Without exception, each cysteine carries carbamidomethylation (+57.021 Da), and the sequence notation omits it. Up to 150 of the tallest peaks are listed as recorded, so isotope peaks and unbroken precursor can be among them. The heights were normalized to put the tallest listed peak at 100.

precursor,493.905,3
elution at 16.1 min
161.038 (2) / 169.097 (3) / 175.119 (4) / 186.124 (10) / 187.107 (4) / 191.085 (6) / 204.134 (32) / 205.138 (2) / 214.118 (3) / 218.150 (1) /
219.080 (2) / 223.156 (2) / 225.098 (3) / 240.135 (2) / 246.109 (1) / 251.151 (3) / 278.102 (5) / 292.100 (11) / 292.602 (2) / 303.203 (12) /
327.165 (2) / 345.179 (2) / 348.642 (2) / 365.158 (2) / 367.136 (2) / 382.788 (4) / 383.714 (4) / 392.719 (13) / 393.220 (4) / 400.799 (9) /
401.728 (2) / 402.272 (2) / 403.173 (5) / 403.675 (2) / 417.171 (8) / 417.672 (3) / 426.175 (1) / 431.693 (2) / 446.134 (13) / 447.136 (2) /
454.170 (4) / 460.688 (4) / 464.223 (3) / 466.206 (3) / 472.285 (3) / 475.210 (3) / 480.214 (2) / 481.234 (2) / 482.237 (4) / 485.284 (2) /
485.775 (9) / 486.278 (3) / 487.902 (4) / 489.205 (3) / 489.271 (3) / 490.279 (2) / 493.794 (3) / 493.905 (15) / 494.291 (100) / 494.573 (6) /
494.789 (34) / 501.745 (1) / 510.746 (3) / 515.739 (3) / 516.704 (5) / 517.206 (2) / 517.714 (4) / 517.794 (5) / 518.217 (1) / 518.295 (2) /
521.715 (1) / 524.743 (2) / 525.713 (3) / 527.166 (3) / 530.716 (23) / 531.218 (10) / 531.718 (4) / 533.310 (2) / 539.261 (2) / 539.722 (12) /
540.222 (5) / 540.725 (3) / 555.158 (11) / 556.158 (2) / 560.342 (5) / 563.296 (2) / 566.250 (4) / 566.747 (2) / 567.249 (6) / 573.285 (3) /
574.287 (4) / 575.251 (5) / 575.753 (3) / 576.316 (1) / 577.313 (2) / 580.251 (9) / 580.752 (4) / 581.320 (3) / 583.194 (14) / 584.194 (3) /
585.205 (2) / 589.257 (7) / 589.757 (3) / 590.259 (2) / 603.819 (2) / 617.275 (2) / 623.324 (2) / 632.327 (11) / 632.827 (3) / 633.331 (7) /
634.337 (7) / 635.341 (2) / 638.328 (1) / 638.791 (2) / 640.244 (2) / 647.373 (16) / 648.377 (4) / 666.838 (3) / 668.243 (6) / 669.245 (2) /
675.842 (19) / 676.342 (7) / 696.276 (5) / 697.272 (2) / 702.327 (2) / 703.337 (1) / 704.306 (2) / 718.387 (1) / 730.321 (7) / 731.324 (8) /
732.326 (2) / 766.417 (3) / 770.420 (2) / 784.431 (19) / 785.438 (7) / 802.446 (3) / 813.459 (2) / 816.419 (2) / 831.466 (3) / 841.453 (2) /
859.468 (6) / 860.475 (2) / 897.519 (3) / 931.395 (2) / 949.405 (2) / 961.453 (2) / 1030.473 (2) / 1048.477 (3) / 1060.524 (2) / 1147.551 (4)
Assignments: y2-H2O at 186.12, y2-NH3 at 187.11, y2 at 204.13, y2 M+1 at 205.14, int(HI-CO) at 223.16, int(HS) at 225.10, int(SGT) at 246.11, int(HI) at 251.15, b6²⁺ at 292.10, b6²⁺ M+1 at 292.60, y3 at 303.20, int(SGTV) at 345.18, b7²⁺ at 348.64, int(GGDH) at 367.14, y8-H2O²⁺ at 383.71, y8²⁺ at 392.72, y8²⁺ M+1 at 393.22, y4 at 402.27, b8²⁺ at 417.17, b8²⁺ M+1 at 417.67, b5 at 446.13, b5 M+1 at 447.14, b9²⁺ at 460.69, precursor-H2O³⁺ at 487.90, precursor³⁺ at 493.91, y10²⁺ at 517.79, y10²⁺ M+1 at 518.30, b11-H2O²⁺ at 530.72, b11-H2O²⁺ M+1 at 531.22, b11-H2O²⁺ M+2 at 531.72, b11²⁺ at 539.72, b11²⁺ M+1 at 540.22, b11²⁺ M+2 at 540.73, y6 at 560.34, b12-H2O²⁺ at 580.25, b12-H2O²⁺ M+1 at 580.75, b6 at 583.19, b6 M+1 at 584.19, b12²⁺ at 589.26, b12²⁺ M+1 at 589.76, b12²⁺ M+2 at 590.26, y12²⁺ at 603.82, y13-H2O²⁺ at 623.32, y13²⁺ at 632.33, y13²⁺ M+1 at 632.83, b13²⁺ at 638.79, y7 at 647.37, y7 M+1 at 648.38, y14²⁺ at 666.84, b7 at 696.28, y8-H2O at 766.42, y8 at 784.43, y8 M+1 at 785.44, y9 at 897.52
ID: M(ox)S(-h2o)GGDHIHSGTVVGK, 90%
Modifications: oxidation on M1 and dehydration on S2 | Intensity explained: 44% | Measured neutral mass: 1478.693 Da | Order taken from the database: G4-D5, G10-T11, G14-K15

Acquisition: Source species: Nicotiana benthamiana. Experimental condition: material: leaf; treatment: AZD-8055 (TOR inhibitor); dose: 10 µM. For digestion, trypsin was used. The instrument in this experiment was Q Exactive; ions were fragmented by HCD.